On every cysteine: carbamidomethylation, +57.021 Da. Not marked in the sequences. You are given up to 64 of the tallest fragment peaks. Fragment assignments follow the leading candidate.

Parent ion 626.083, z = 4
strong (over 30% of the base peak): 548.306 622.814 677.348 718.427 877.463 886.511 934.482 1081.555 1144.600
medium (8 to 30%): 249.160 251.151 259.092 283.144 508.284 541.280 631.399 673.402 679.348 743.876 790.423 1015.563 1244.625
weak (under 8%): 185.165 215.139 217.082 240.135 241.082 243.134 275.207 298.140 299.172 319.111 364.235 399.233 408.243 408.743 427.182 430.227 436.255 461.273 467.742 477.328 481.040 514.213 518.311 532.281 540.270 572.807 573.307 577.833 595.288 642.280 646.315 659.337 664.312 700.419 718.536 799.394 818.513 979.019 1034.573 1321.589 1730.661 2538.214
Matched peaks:
275.207,y2 +KK
461.273,y4 +GE
548.306,y5 +S
677.348,y6 +E
790.423,y7 +I
877.463,y8 +S
934.482,y9 +G
467.742,y9++
1081.555,y10 +F
541.280,y10++
1244.625,y11 +Y
622.814,y11++
679.348,y12++ +L
743.876,y13++ +E
518.311,b5
631.399,b6 +I
718.427,b7 +S
408.243,b8++ +P
886.511,b9 +A
1015.563,b10 +E
508.284,b10++
1144.600,b11 +E
572.807,b11++
659.337,y6-H2O
430.227,y8-H2O++
532.281,y10-H2O++
799.394,y14-H2O++
700.419,b7-H2O
399.233,b8-H2O++
215.139,internal EL-CO
217.082,internal ES
241.082,internal EE-H2O
243.134,internal EL
251.151,internal LH
259.092,internal EE
298.140,internal PAE
364.235,internal LLH
427.182,internal PAEE
540.270,internal PAEEL
408.743,b8++ isotope
573.307,b11++ isotope
Proposed peptide: GPLLHISPAEELYFGSIESGEKK
Chance of being right: 99%
Mods: none; Elemental formula: C114H177N27O36; Intensity explained: 82%; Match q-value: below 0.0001; Protein: Motile sperm domain-containing protein 2 (Mospd2, Q9CWP6); Position in protein: 325-347; Protein's organism: Mus musculus; Measured neutral mass: 2500.303 Da; Order not shown by the fragments: G1-H5, G20-E21

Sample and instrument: The specimen is from Mus musculus. Conditions of this sample: strain: RENCA; tumor type: renal cancer; extract: membrane-enriched fraction. The peptides result from digestion with trypsin. Note that the data were acquired on Q Exactive with HCD fragmentation.